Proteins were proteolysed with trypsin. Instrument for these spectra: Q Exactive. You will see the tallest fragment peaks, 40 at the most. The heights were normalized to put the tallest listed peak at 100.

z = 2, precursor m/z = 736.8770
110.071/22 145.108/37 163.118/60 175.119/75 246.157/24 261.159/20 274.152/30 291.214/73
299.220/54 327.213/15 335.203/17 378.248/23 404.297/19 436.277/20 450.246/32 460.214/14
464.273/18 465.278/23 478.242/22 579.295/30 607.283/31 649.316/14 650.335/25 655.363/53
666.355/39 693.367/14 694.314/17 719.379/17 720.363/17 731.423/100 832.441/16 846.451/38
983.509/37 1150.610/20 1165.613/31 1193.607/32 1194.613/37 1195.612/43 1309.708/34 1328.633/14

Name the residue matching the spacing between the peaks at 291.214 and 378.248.
The spacing of 87.034 matches serine (S), whose residue mass is 87.032.

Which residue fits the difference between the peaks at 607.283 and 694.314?
Delta = 87.031; match: serine (S) (residue mass 87.032).

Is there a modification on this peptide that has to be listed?
Yes, report an iTRAQ 4-plex tag on the N-terminus and an iTRAQ 4-plex tag on K11.

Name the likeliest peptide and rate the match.
[iTRAQ4plex]-EGFESISNSSK[iTRAQ4plex]
Reliability: 99%
Alternatives: none in contention

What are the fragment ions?
whole tag 145.108 | a1 246.157 | b1 274.152 | y1 291.214 | y2 378.248 | a3 450.246 | y3 465.278 | b3 478.242 | b4 607.283 | y5 666.355 | b5 694.314

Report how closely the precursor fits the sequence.
The error is -0.3 ppm, given a calculated m/z of 736.8772.